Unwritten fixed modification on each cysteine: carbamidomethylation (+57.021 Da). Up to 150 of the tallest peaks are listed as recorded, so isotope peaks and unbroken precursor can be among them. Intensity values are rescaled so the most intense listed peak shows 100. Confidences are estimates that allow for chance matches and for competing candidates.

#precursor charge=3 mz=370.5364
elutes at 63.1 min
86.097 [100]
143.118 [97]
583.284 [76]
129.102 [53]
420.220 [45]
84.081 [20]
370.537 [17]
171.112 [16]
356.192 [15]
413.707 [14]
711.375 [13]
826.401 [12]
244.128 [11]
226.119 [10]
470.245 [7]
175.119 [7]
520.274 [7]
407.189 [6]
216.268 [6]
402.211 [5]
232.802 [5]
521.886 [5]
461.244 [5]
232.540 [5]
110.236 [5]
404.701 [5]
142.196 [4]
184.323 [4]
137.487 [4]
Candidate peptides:
* GLLDKYGTSR | confident
Precursor error: -0.3 ppm; Cleavages seen: 6 of 9; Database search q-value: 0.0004
Peak annotations:
84.08 → imm(K-NH3)
86.10 → imm(L/I)
143.12 → a2
171.11 → b2
175.12 → y1
244.13 → internal DK
356.19 → y6 2+
370.54 → prec 3+
402.21 → y4-H2O
404.70 → y7-H2O 2+
407.19 → internal DKY
413.71 → y7 2+
420.22 → y4
461.24 → y8-H2O 2+
470.25 → y8 2+
520.27 → internal LDKY
583.28 → y5
711.38 → y6
826.40 → y7

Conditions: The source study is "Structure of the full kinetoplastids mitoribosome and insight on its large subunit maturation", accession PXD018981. Species in the dataset: Leishmania tarentolae and Trypanosoma cruzi cruzi. enzyme=trypsin. For these measurements the instrument was Q Exactive.